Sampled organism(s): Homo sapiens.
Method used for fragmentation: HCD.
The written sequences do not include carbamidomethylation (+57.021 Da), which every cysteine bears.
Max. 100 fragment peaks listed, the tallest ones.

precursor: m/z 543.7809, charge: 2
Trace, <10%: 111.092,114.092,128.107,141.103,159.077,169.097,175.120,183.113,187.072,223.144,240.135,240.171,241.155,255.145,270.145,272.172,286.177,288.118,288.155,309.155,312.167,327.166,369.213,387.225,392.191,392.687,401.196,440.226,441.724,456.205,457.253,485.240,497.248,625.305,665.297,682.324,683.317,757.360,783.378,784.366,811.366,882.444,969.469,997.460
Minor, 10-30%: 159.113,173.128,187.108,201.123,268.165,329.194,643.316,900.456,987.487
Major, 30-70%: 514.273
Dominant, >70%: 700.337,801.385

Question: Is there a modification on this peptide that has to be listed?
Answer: Nope.

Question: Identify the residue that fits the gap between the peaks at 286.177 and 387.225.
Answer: The gap equals 101.048 and corresponds to threonine (T), which has a residue mass of 101.048.

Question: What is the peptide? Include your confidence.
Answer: VSVTGEGQGPR
Estimated probability: 99%

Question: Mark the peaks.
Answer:
* 801.385 = y8
* 700.337 = y7
* 514.273 = y5
* 159.113 = a2
* 187.108 = b2
* 268.165 = b3-H2O
* 900.456 = y9
* 643.316 = y6
* 329.194 = y3
* 987.487 = y10
* 201.123 = internal VT
* 173.128 = internal VT-CO
* 288.155 = internal SVT
* 169.097 = b2-H2O
* 270.145 = internal SVT-H2O
* 784.366 = y8-NH3
* 401.196 = y8++
* 387.225 = b4
* 683.317 = y7-NH3
* 272.172 = y2
* 457.253 = y4
* 312.167 = y3-NH3
* 288.118 = internal TGE
* 783.378 = y8-H2O
* 369.213 = b4-H2O
* 485.240 = y10-H2O++
* 441.724 = y9-H2O++
* 175.120 = y1
* 183.113 = internal VT-H2O
* 187.072 = internal GE
* 969.469 = y10-H2O
* 159.077 = internal TG
* 682.324 = y7-H2O
* 497.248 = y5-NH3
* 392.191 = y8-H2O++
* 882.444 = y9-H2O
* 625.305 = y6-H2O
* 440.226 = y4-NH3
* 255.145 = y2-NH3
* 392.687 = y8-NH3++
* 286.177 = b3